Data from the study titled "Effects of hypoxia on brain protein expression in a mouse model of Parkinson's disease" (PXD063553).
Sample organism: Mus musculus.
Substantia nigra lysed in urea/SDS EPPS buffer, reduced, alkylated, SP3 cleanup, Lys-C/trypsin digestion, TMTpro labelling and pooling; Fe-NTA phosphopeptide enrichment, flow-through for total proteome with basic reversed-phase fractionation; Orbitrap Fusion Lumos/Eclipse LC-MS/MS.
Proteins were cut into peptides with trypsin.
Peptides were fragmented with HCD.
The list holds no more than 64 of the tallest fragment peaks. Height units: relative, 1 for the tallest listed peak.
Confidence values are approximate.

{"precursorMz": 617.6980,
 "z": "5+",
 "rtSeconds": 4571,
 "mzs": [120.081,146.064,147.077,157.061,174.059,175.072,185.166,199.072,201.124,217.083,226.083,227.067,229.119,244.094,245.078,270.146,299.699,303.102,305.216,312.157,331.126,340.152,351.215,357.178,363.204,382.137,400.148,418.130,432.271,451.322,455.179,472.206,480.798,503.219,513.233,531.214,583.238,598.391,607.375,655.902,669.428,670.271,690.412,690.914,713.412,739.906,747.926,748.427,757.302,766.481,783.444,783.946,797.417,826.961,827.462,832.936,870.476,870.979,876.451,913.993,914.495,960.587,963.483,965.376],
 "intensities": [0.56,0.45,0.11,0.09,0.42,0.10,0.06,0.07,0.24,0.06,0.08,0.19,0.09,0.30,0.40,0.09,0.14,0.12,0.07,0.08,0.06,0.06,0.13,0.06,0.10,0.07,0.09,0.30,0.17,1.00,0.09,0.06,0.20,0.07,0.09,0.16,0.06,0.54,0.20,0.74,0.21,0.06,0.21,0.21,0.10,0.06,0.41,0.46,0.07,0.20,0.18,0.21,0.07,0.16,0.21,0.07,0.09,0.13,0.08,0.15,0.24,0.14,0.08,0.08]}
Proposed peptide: (ac)-MEDIDQSSLVSSSADS(ph)PPRPPPAFK(tmtpro)
Confidence in the match: high
Competing matches: none found
Modifications: acetylation on the N-terminus, phosphorylation on S16 and a TMTpro tag on K25
Chemical formula: C124[13C]7H208N31[15N]2O48PS
Calculated mass: 3083.4483 Da
Precursor error: +1.7 ppm
Explained intensity: 87%
Bonds covered: 12 of 24
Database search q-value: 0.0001
Assignments:
y1 451.322
y9²⁺ 655.902
imm(F) 120.081
y2 598.391
y11-H3PO4²⁺ 13C 748.427
a1 146.064
b1 174.059
y11-H3PO4²⁺ 747.926
int(ED) 245.078
b3 418.130
int(DQ) 244.094
y15-H3PO4²⁺ 13C 914.495
int(SL) 201.124
y12-H3PO4²⁺ 13C 783.946
y10-H3PO4²⁺ 13C 690.914
y13-H3PO4²⁺ 13C 827.462
y10-H3PO4²⁺ 690.412
y3 669.428
y8²⁺ 607.375
y4 766.481
y6²⁺ 480.798
int(ED-H2O) 227.067
y12-H3PO4²⁺ 783.444
y5²⁺ 432.271
b4 531.214
y13-H3PO4²⁺ 826.961
y15-H3PO4²⁺ 913.993
y2²⁺ 299.699
y6 960.587
y14-H3PO4²⁺ 13C 870.979
int(PPR) 351.215
b2 303.102
int(SS-CO) 147.077
int(PPPA) 363.204
int(SS) 175.072
int(DI) 229.119
y14-H3PO4²⁺ 870.476
int(SS-H2O) 157.061
whole tag 305.216
a4 503.219
int(IDQ) 357.178
int(DQS) 331.126
int(DIDQ) 472.206
int(ED-CO) 217.083